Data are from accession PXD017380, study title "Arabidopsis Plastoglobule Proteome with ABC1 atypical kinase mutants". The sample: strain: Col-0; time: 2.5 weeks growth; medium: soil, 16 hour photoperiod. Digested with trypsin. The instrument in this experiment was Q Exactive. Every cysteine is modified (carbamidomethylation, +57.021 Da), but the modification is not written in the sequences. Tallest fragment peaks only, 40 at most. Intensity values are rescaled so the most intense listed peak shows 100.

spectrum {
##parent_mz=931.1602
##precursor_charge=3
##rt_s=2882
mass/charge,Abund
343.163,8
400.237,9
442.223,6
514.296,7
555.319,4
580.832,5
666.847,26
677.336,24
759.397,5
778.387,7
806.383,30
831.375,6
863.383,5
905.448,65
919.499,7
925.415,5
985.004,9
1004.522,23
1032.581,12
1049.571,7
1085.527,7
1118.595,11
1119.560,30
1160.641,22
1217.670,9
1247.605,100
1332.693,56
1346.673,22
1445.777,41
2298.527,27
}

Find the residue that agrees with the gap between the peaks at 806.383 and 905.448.
Measured gap 99.065 versus residue mass 99.068: a match to valine (V).

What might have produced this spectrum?
DVLNILHNLQGDLVGADVVEYNPQR (good, 90%)

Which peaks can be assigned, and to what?
int(VGAD) at 343.163, y3 at 400.237, b4 at 442.223, b5 at 555.319, b10++ at 580.832, b12++ at 666.847, y5 at 677.336, y6 at 806.383, y7 at 905.448, b8 at 919.499, y8 at 1004.522, b9 at 1032.581, y9 at 1119.560, b10 at 1160.641, b11 at 1217.670, y11 at 1247.605, b12 at 1332.693, y12 at 1346.673, b13 at 1445.777

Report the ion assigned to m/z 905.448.
m/z 905.448 represents y7, namely the last 7 residues (VEYNPQR), charge 1+.

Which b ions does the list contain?
b4, b5, b8, b9, b10, b11, b12 and b13.

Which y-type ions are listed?
y3, y5, y6, y7, y8, y9, y11 and y12.

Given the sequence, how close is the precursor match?
The deviation from the calculated m/z of 931.1506 is +10.3 ppm.